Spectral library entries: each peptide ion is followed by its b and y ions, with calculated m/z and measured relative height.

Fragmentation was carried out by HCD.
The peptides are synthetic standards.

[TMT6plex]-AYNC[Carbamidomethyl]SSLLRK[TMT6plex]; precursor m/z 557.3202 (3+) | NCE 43
301.207=340 <b1>
323.234=30 <y3^2+>
376.276=999 <y1>
423.292=30 <y5^2+>
464.271=310 <b2>
466.808=50 <y6^2+>
546.823=40 <y7^2+>
578.314=360 <b3>
603.845=60 <y8^2+>
645.461=40 <y3>
647.842=40 <b9^2+>
685.377=170 <y9^2+>
738.344=100 <b4>
825.376=90 <b5>
912.408=160 <b6>
932.609=50 <y6>
1025.492=40 <b7>
1206.683=60 <y8>

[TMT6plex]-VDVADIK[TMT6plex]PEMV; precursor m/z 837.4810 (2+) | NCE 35
249.127=50 <y2>
329.239=390 <b1>
444.266=999 <b2>
475.222=150 <y4>
543.334=280 <b3>
600.374=969 <b7^2+>
614.371=210 <b4>
648.900=40 <b8^2+>
713.421=609 <b9^2+>
729.398=999 <b5>
778.942=250 <b10^2+>
832.480=320 <y5>
842.482=280 <b6>
945.564=330 <y6>
1060.591=90 <y7>
1131.628=130 <y8>
1199.740=60 <b7>
1230.697=110 <y9>
1345.724=90 <y10>

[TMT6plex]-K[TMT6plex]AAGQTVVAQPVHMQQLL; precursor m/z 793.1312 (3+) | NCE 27
132.102=33 <y1>
245.186=66 <y2>
329.736=16 <b2^2+>
365.255=66 <b3^2+>
373.245=33 <y3>
393.766=33 <b4^2+>
457.795=164 <b5^2+>
501.303=33 <y4>
508.319=410 <b6^2+>
557.853=704 <b7^2+>
587.428=16 <b1>
607.387=655 <b8^2+>
642.906=524 <b9^2+>
706.935=999 <b10^2+>
755.461=115 <b11^2+>
769.403=197 <y6>
804.995=377 <b12^2+>
873.525=164 <b13^2+>
914.582=33 <b5>
939.045=98 <b14^2+>
965.524=180 <y8>
1003.075=66 <b15^2+>
1015.630=16 <b6>
1067.104=66 <b16^2+>
1093.582=16 <y9>
1114.698=49 <b7>
1164.619=82 <y10>
1213.767=33 <b8>
1263.688=49 <y11>
1284.804=33 <b9>
1412.863=33 <b10>

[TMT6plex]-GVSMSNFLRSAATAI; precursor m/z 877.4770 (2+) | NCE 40
132.102=130 <y1>
203.139=140 <y2>
287.192=829 <b1>
386.260=490 <b2>
473.292=579 <b3>
604.333=360 <b4>
611.334=290 <b9^2+>
654.850=110 <b10^2+>
689.394=150 <y7>
690.369=180 <b11^2+>
691.365=350 <b5>
725.887=210 <b12^2+>
776.411=310 <b13^2+>
805.408=999 <b6>
811.930=170 <b14^2+>
952.476=719 <b7>
1063.589=110 <y10>
1065.560=240 <b8>
1150.621=180 <y11>
1281.662=160 <y12>
1368.694=190 <y13>

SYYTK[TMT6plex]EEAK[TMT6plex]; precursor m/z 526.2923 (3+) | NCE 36
224.160=10 <y2^2+>
251.103=400 <b2>
376.276=539 <y1>
414.166=40 <b3>
447.313=869 <y2>
531.832=589 <y5^2+>
576.355=380 <y3>
582.355=999 <y6^2+>
663.887=959 <y7^2+>
705.398=519 <y4>
745.419=20 <y8^2+>

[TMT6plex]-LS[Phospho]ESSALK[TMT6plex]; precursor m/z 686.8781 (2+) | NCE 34
343.254=709 <b1>
376.276=999 <y1>
489.360=340 <y2>
510.253=70 <b2>
560.397=210 <y3>
639.295=50 <b3>
726.327=30 <b4>
734.461=450 <y5>
863.504=340 <y6>
1030.502=30 <y7>

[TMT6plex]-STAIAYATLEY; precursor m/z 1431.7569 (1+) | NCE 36
317.202=140 <b1>
418.250=310 <b2>
489.287=999 <b3>
602.371=879 <b4>
673.408=909 <b5>
836.472=410 <b6>
907.509=250 <b7>
1008.556=90 <b8>
1250.683=20 <b10>

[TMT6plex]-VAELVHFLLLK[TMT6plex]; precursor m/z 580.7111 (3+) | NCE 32
329.239=10 <b1>
376.276=280 <y1>
439.768=999 <b6^2+>
489.360=450 <y2>
500.331=150 <y6^2+>
513.303=649 <b7^2+>
529.318=80 <b3>
569.845=460 <b8^2+>
602.444=490 <y3>
626.387=220 <b9^2+>
642.402=210 <b4>
682.929=40 <b10^2+>
715.528=450 <y4>
741.471=609 <b5>
862.596=280 <y5>
878.530=40 <b6>
999.655=20 <y6>

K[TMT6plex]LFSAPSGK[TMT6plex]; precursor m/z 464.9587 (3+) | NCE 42
309.195=120 <y4^2+>
376.276=320 <y1>
433.297=470 <y2>
471.349=719 <b2>
520.329=999 <y3>
617.382=589 <y4>
618.418=250 <b3>
705.450=170 <b4>
775.451=20 <y6>
776.487=40 <b5>

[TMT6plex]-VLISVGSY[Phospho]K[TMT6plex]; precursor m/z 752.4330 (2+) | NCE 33
329.239=999 <b1>
376.276=250 <y1>
382.183=20 <y4^2+>
442.323=889 <b2>
555.407=889 <b3>
619.305=80 <y2>
642.439=460 <b4>
706.337=160 <y3>
741.507=340 <b5>
763.359=929 <y4>
798.529=110 <b6>
862.427=250 <y5>
885.561=50 <b7>
949.459=789 <y6>
1062.543=340 <y7>
1128.590=20 <b8>
1175.627=410 <y8>

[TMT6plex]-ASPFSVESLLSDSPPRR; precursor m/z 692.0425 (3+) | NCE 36
175.119=420 <y1>
263.166=110 <y4^2+>
301.207=140 <b1>
306.682=999 <y5^2+>
331.220=10 <y2>
388.239=120 <b2>
407.712=30 <y7^2+>
428.273=60 <y3>
464.254=40 <y8^2+>
520.796=20 <y9^2+>
525.326=50 <y4>
564.312=100 <y10^2+>
612.358=220 <y5>
628.833=30 <y11^2+>
632.361=150 <b4>
678.367=40 <y12^2+>
719.393=300 <b5>
727.385=50 <y6>
814.417=130 <y7>
818.461=170 <b6>
843.944=80 <y15^2+>
887.460=70 <y16^2+>
927.501=110 <y8>
947.504=140 <b7>
950.504=140 <b16^2+>
1034.536=180 <b8>
1040.585=20 <y9>
1127.617=40 <y10>
1147.620=80 <b9>
1260.704=30 <b10>
1462.763=160 <b12>

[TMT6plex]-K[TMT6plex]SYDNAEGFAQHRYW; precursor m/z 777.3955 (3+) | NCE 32
476.779=999 <b4^2+>
533.800=285 <b5^2+>
569.319=285 <b6^2+>
633.840=428 <b7^2+>
662.351=285 <b8^2+>
735.885=143 <b9^2+>
860.416=143 <y6>
1064.506=143 <y8>